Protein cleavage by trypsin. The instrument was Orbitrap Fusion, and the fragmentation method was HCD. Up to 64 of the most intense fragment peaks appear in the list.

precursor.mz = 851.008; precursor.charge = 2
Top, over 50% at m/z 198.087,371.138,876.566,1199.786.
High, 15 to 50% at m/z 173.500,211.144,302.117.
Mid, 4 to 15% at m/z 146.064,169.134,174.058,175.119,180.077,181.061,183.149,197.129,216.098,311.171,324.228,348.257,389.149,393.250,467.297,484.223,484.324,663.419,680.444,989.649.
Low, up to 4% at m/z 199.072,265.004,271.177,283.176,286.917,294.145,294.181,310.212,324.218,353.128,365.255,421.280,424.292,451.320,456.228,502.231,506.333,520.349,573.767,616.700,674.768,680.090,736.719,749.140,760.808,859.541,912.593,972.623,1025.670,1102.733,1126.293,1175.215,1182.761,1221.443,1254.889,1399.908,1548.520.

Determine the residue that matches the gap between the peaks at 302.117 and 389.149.
For a gap of 87.032, the match is serine (S), with residue mass 87.032.

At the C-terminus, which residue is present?
R, that is, arginine.

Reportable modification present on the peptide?
Yes, report acetylation on the N-terminus.

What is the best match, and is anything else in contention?
[+42.0106]-MQSLPIIPVPVPVLR - 0.99

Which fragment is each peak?
1199.786 is y11, 371.138 is b3-H2O, 198.087 is int QS-H2O, 876.566 is y8, 302.117 is b2, 211.144 is int LP, 389.149 is b3, 183.149 is int LP-CO, 174.058 is b1, 467.297 is y4-NH3, 680.444 is y6, 324.228 is int LPI, 484.223 is b4-H2O, 989.649 is y9, 175.119 is y1, 146.064 is a1, 197.129 is int PV, 393.250 is int PVPV, 484.324 is y4, 169.134 is int PV-CO, 216.098 is int QS, 663.419 is y6-NH3, 859.541 is y8-NH3, 294.181 is int PVP, 506.333 is int PVPVL, 1182.761 is y11-NH3, 1102.733 is y10, 421.280 is int PIIP, 972.623 is y9-NH3, 271.177 is y2-NH3, 520.349 is int PIIPV, 310.212 is int IPV, 1399.908 is y13, 502.231 is b4

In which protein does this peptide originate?
Gem-associated protein 7 (rCG_54304, A6J8P8), residues 63 to 77 (shared; other genes: 2).